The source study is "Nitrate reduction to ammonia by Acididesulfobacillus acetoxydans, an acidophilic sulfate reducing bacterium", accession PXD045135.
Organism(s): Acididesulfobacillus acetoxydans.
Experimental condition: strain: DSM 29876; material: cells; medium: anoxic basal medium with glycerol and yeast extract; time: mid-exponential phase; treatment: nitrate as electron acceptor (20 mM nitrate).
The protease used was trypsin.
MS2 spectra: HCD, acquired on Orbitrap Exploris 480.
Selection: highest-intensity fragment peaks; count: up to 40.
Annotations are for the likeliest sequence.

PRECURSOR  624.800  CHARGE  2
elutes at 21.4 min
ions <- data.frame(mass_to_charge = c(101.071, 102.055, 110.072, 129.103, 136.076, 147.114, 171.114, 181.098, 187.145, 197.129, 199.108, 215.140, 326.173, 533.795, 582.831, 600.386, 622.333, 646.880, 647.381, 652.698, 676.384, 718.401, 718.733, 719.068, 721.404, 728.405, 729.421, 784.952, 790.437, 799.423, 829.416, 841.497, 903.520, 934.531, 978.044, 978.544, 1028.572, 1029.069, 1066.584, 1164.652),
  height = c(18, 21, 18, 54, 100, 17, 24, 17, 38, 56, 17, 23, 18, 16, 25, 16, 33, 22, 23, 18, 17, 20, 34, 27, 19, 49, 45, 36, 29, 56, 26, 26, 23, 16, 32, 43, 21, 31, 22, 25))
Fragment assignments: a(2) = 101.071, y(1)-H2O = 129.103, imm Y = 136.076, y(1) = 147.114, y(7) = 829.416
Sequence: AGYQTGVDFYK, 60%; or none of these, 40%
Precursor neutral mass: 1247.585 Da